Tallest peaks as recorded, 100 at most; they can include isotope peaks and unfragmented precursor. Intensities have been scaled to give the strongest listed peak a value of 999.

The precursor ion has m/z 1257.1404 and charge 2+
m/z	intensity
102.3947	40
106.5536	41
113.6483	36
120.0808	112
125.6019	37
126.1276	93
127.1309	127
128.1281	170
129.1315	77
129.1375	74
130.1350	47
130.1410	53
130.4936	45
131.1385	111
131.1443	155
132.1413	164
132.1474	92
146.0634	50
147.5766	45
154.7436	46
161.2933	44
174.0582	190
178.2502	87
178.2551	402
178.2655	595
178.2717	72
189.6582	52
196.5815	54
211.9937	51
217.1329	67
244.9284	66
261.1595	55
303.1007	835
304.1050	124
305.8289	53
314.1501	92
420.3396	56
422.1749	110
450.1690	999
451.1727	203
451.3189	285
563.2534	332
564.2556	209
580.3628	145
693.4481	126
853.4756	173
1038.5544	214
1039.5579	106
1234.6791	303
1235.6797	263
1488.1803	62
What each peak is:
ion	m/z
y1	451.3189
y2	580.3628
y3	693.4481
y4	853.4756
y6	1038.5544
y8	1234.6791
b1	174.0582
b2	303.1007
b3	450.1690
b4	563.2534
a1	146.0634
a3	422.1749
internal FL	261.1595
imm F	120.0808
reporter ion	126.1276
reporter ion	127.1309
reporter ion	128.1281
reporter ion	129.1315
reporter ion	129.1375
reporter ion	130.1350
reporter ion	130.1410
reporter ion	131.1385
reporter ion	131.1443
reporter ion	132.1413
reporter ion	132.1474
b2 isotope	304.1050
b3 isotope	451.1727
b4 isotope	564.2556
y6 isotope	1039.5579
y8 isotope	1235.6797
Candidate peptides:
  [+42.0106]-MEFLLGNPFSTPVGQC[+57.0215]LEK[+304.2071] [0.99]
Calculated mass: 2512.2667 Da
Error: -0.2 ppm
Intensity explained: 75%
Bond coverage: 10 of 18
From protein: TOM1-like protein 2 (Tom1l2, Q5SRX1)
Location: 1-19
Taxon: Mus musculus

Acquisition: In terms of species, the sample is from Mus musculus. Sample details: material: heart. Enzyme used for proteolysis: trypsin. The instrument in this experiment was Orbitrap Fusion Lumos; ions were fragmented by HCD.